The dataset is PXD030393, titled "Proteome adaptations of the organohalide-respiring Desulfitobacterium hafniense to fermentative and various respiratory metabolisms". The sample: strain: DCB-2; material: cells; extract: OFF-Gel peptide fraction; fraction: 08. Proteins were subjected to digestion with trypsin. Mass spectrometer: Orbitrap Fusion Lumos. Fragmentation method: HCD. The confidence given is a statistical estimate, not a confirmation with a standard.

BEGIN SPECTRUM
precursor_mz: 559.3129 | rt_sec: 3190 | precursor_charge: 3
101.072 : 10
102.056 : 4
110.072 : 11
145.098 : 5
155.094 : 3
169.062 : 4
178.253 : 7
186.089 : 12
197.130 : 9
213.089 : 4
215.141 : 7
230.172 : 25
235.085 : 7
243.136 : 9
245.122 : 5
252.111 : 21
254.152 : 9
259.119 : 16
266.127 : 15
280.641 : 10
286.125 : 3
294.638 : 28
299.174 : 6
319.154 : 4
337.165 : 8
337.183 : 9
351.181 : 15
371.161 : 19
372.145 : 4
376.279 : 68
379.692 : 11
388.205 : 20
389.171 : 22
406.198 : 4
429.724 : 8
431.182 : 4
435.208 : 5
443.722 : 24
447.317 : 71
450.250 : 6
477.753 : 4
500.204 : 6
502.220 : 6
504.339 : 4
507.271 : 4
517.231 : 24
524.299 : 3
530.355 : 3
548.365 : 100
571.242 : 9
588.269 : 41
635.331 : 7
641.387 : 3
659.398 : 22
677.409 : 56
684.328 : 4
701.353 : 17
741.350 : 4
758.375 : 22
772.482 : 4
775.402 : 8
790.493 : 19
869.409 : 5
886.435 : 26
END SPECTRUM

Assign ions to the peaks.
376.279 = y1 | 447.317 = y2 | 548.365 = y3 | 677.409 = y4 | 790.493 = y5 | 252.111 = b2 | 389.171 = b3 | 517.231 = b4 | 259.119 = b4^2 | 588.269 = b5 | 294.638 = b5^2 | 701.353 = b6 | 351.181 = b6^2 | 758.375 = b7 | 379.692 = b7^2 | 886.435 = b8 | 443.722 = b8^2 | 530.355 = y3-H2O | 659.398 = y4-H2O | 772.482 = y5-H2O | 235.085 = b2-NH3 | 371.161 = b3-H2O | 372.145 = b3-NH3 | 500.204 = b4-NH3 | 571.242 = b5-NH3 | 286.125 = b5-NH3^2 | 684.328 = b6-NH3 | 741.350 = b7-NH3 | 869.409 = b8-NH3 | 435.208 = b8-NH3^2 | 186.089 = int. GQ | 215.141 = int. LE-CO | 243.136 = int. LE | 266.127 = int. HQ | 299.174 = int. LGQ | 337.165 = int. HQA | 450.250 = int. HQAL | 101.072 = Imm-Q | 102.056 = Imm-E | 110.072 = Imm-H | 230.172 = intact tag

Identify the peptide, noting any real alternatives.
NHHQALGQLETAK[+229.1629] (99%)

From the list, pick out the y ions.
y1, y2, y3, y4 and y5.

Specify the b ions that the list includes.
b2, b3, b4, b5, b6, b7 and b8.

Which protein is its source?
Integron cassette protein domain-containing protein (Dhaf_3303, B8G2H1), residues 85 to 97.